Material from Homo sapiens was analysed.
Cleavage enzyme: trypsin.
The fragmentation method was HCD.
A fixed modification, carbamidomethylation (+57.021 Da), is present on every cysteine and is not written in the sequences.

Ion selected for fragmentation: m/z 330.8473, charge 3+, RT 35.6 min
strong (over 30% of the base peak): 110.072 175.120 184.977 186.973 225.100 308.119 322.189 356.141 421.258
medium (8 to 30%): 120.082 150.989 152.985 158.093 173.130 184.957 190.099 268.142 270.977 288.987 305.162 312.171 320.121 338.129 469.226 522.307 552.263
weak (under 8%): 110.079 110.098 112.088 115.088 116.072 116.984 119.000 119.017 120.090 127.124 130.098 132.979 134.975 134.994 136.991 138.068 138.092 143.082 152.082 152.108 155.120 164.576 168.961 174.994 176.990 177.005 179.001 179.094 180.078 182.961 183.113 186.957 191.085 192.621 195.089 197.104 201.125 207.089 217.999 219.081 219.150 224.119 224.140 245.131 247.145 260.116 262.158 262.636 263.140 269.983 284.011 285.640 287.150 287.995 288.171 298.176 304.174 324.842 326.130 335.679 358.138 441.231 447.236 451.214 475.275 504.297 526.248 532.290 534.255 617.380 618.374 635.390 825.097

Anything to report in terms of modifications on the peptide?
Nope.

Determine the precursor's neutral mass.
M = (m/z − 1.00728) × 3 = 989.520 Da.

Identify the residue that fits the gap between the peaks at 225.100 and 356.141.
Difference 131.041, in line with methionine (M) (residue mass 131.040).

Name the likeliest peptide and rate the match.
HSMLTVFR
Assignment confidence: 99%

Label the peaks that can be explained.
m/z 322.189: y(2)
m/z 225.100: b(2)
m/z 175.120: y(1)
m/z 421.258: y(3)
m/z 356.141: b(3)
m/z 110.072: Imm-H
m/z 522.307: y(4)
m/z 120.082: Imm-F
m/z 305.162: y(2)-NH3
m/z 469.226: b(4)
m/z 338.129: b(3)-H2O
m/z 158.093: y(1)-NH3
m/z 173.130: internal TV-CO
m/z 552.263: b(5)-H2O
m/z 219.150: internal VF-CO
m/z 441.231: a(4)
m/z 207.089: b(2)-H2O
m/z 504.297: y(4)-H2O
m/z 451.214: b(4)-H2O
m/z 617.380: y(5)-H2O
m/z 197.104: a(2)
m/z 635.390: y(5)
m/z 112.088: Imm-R-NH3
m/z 324.842: parent-H2O(3+)
m/z 201.125: internal TV
m/z 247.145: internal VF
m/z 191.085: internal SM-CO
m/z 285.640: b(5)(2+)
m/z 219.081: internal SM
m/z 183.113: internal TV-H2O

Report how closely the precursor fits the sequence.
theoretical_mz=330.8445; error=+8.5 ppm.

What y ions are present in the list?
y1, y2, y3, y4 and y5.

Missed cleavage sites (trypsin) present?
Zero.